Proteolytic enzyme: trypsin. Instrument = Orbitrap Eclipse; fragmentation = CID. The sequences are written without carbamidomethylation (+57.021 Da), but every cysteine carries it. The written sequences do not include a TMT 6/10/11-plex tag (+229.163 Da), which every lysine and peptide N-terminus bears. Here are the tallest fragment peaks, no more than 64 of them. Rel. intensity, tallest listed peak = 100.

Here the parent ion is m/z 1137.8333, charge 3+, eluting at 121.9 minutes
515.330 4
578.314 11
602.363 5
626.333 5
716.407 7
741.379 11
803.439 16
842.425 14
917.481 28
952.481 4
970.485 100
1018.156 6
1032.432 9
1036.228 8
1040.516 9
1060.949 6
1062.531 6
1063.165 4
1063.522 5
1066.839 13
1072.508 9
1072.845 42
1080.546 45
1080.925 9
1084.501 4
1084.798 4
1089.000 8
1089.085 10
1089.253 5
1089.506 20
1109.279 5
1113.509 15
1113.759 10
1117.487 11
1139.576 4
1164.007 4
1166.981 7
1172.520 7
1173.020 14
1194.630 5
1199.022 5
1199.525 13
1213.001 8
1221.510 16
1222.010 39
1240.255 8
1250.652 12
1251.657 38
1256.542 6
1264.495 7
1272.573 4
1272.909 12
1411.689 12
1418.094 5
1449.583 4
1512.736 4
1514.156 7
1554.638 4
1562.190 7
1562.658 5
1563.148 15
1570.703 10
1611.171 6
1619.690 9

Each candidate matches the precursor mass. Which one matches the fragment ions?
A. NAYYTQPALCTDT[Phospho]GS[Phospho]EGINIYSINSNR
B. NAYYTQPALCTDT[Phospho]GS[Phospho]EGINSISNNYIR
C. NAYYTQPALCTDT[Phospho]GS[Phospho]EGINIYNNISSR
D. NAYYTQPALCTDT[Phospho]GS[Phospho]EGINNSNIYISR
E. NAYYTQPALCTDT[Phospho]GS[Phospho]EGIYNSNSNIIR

Answer: E, NAYYTQPALCTDT[Phospho]GS[Phospho]EGIYNSNSNIIR.

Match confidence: 85%
Next best: NAYYTQPALCT[Phospho]DTGS[Phospho]EGIYNSNSNIIR (prob. 10%)
Matched peaks under the best match: y4 515.330, b3 578.314, y5 602.363, y6 716.407, b4 741.379, y7 803.439, b5 842.425, y8 917.481, b6-H2O 952.481, b6 970.485, y9-H2O 1062.531, y9-NH3 1063.522, y9 1080.546, y18^2 1080.925, y21-H3PO4^2 1172.520, y21-H3PO4^2 iso1 1173.020, y21-NH3^2 1213.001, y21^2 1221.510, y21^2 iso1 1222.010, y11 1250.652, b9 1251.657, b10 1411.689, b11 1512.736